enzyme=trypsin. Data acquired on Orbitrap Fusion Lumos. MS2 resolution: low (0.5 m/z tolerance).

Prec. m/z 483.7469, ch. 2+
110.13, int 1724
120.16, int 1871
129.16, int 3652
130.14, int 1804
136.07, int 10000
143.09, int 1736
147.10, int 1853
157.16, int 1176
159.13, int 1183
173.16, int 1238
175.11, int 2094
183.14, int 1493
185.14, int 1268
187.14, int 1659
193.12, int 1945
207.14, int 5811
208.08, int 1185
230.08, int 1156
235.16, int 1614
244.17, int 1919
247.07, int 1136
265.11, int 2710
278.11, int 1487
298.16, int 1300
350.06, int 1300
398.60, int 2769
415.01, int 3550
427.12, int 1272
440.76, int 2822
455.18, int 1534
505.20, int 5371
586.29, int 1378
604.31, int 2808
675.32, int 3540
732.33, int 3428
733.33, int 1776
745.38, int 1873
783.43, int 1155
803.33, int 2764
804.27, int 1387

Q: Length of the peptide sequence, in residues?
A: Length: 8 residues.

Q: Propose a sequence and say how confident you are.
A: YAGFIHMK
How sure: 0.99

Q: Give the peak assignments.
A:
| m/z | ion |
|---|---|
| 207.14 | a2 |
| 129.16 | y1-H2O |
| 415.01 | y3 |
| 675.32 | y5 |
| 732.33 | y6 |
| 803.33 | y7 |
| 120.16 | imm(F) |
| 147.10 | y1 |
| 733.33 | y6 isotope |
| 110.13 | imm(H) |
| 235.16 | b2 |
| 278.11 | y2 |
| 804.27 | y7 isotope |

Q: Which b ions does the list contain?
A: b2.

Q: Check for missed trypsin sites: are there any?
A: None.

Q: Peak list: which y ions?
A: y1, y2, y3, y5, y6 and y7.